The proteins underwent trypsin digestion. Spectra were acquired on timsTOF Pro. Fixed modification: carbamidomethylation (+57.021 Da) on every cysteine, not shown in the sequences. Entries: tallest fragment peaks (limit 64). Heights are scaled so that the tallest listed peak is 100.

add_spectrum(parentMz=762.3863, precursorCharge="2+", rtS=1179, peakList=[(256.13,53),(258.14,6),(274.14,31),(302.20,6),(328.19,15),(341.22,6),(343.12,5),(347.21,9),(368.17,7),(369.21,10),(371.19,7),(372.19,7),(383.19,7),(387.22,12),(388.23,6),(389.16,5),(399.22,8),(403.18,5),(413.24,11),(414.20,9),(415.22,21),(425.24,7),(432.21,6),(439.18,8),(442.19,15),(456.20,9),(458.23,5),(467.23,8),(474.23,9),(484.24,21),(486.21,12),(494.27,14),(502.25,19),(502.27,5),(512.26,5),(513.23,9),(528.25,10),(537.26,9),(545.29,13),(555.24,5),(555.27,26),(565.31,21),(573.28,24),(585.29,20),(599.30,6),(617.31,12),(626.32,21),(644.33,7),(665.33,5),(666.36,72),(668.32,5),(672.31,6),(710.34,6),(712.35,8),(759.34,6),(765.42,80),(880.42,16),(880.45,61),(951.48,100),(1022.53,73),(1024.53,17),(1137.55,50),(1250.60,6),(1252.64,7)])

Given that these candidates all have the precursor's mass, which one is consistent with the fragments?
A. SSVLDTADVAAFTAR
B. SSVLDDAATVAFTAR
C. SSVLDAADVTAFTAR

C

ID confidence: secure
Ions assigned:
mz,ion
951.48,y(9)
765.42,y(7)
1022.53,y(10)
666.36,y(6)
880.45,y(8)
256.13,b(3)-H2O
1137.55,y(11)
274.14,b(3)
555.27,b(6)-H2O
573.28,b(6)
565.31,y(5)
626.32,b(7)-H2O
415.22,SVLD internal
484.24,b(5)-H2O
502.25,b(5)
328.19,VLD internal
494.27,y(4)
387.22,b(4)
617.31,y(12)-NH3++
369.21,b(4)-H2O
347.21,y(3)
399.22,VLDA internal
644.33,b(7)
371.19,LDAA internal
759.34,b(8)
432.21,y(8)-NH3++